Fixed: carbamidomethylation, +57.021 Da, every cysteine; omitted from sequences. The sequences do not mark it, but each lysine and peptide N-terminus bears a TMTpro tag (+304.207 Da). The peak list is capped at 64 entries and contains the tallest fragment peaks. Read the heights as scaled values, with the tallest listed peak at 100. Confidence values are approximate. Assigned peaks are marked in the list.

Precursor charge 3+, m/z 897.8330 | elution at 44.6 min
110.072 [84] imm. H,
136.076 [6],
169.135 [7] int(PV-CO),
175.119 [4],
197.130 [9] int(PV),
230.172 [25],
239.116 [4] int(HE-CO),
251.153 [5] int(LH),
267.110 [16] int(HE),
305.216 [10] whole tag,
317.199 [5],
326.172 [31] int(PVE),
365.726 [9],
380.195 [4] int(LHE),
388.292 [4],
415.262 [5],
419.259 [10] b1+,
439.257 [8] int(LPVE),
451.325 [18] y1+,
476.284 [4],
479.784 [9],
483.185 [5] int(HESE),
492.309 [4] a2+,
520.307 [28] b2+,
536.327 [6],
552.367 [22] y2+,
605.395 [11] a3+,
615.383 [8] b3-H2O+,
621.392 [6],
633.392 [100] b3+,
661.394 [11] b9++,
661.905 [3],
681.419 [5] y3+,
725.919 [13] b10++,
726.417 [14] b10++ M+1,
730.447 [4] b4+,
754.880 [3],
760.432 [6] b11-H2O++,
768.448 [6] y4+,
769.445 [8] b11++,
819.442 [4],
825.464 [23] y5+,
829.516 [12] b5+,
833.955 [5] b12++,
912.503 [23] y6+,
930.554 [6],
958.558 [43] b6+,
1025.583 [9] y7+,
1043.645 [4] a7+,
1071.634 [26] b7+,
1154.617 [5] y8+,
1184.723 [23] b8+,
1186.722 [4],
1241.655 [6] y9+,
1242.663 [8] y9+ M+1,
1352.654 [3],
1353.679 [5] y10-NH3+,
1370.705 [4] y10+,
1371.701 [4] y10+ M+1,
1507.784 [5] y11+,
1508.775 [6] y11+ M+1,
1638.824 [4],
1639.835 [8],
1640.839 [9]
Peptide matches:
1. NTLPVELLHESELSGSETK, secure, 99%
Formula: C105[13C]14H197N25[15N]4O40
Calculated monoisotopic mass: 2690.4624 Da
Error: +5.5 ppm
Bonds covered: 18 of 18
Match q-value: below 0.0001
Neutral mass: 2690.477 Da
Residues whose order the peaks leave open: none

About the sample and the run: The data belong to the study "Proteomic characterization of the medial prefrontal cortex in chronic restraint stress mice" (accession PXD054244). This sample is of Mus musculus origin. Sample conditions: material: medial prefrontal cortex. enzyme=trypsin. Source instrument: Orbitrap Fusion Lumos.